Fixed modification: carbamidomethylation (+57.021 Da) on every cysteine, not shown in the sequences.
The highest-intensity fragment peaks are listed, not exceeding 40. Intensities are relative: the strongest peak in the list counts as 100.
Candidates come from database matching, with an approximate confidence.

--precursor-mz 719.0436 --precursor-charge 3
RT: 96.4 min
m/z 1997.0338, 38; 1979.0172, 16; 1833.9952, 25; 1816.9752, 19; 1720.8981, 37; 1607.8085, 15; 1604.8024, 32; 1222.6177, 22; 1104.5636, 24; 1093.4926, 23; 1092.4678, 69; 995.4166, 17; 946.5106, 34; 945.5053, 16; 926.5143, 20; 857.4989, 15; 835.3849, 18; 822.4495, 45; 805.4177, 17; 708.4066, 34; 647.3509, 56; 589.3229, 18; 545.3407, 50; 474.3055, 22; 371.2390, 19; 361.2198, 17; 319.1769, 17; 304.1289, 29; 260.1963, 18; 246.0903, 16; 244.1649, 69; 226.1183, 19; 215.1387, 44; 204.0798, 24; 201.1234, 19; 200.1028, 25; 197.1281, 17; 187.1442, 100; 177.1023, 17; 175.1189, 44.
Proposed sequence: GTYLIRPSSETQNYALSVR (secure)
PTMs: none
Elemental formula: C94H151N27O31
Calculated monoisotopic mass: 2154.1069 Da
Neutral mass: 2154.109 Da
Order not fixed by the main ion series: G1-T2, R6-E10, T11-Q12, S17-V18
Explained peaks: y1 175.12 | y3 361.22 | y4 474.31 | y5 545.34 | y6 708.41 | y7 822.45 | y14 1607.81 | y15 1720.90 | y16 1834.00 | y17 1997.03 | b10 1104.56 | y7-NH3 805.42 | y16-NH3 1816.98 | y17-H2O 1979.02 | b3-H2O 304.13
Probably co-isolated: AAGFPCMDAEELK/2 at m/z 719.82, with b3 200.10 | y2 260.20 | y5 589.32 | y7 835.38 | y8 995.42 | y9 1092.47

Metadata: Material from Schistosoma mansoni was analysed. Sample details: material: male head; time: adult, 45 days after mouse infection; sex: male. The proteins were cleaved with trypsin.